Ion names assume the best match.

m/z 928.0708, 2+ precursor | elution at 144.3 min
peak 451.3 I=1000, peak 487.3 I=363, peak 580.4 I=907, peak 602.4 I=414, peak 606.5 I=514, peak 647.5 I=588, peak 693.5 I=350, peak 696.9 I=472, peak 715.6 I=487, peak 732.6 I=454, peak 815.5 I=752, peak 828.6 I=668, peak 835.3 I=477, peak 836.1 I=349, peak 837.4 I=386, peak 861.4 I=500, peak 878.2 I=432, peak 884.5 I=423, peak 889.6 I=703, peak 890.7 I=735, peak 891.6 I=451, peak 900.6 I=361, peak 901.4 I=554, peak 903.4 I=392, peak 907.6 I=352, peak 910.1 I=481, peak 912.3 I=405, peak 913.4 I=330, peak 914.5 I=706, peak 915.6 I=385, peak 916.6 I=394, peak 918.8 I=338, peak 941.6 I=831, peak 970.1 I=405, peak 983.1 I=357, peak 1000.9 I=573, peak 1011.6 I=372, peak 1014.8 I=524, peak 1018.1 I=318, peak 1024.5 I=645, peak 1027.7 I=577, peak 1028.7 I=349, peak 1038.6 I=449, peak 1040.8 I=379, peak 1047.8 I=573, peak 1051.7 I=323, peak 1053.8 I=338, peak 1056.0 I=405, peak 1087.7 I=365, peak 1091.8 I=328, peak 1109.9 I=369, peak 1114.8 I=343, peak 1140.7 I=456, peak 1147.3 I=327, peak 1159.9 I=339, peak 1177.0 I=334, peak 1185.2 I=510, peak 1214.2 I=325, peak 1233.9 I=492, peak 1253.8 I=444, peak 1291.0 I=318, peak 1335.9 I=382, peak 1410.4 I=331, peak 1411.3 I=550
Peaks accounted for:
487.3: y4
815.5: y8
914.5: y9
1027.7: y10
1140.7: y11
1253.8: y12
715.6: b4
828.6: b5
941.6: b6
1040.8: b7
602.4: y5 or b3
915.6: y9 iso1
1028.7: y10 iso1
Interpretation: (tmtpro)-ALLLLLVGGVDQSPR
Estimated probability: 0.99
PTMs: a TMTpro tag on the N-terminus; Chemical formula: C78[13C]7H148N20[15N]2O23; Protein: DNA replication licensing factor MCM7 (MCM7, P33993); Protein's organism: Homo sapiens

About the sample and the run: Organism of origin: Homo sapiens. Sample details: strain: HEK293T; material: cultured cells; extract: AHA-labelled newly synthesized proteins, streptavidin enrichment. Peptides were generated by digestion with trypsin. Run on Orbitrap Fusion Lumos, fragmented with CID. Fragments were measured at unit resolution, so match them within 0.5 m/z.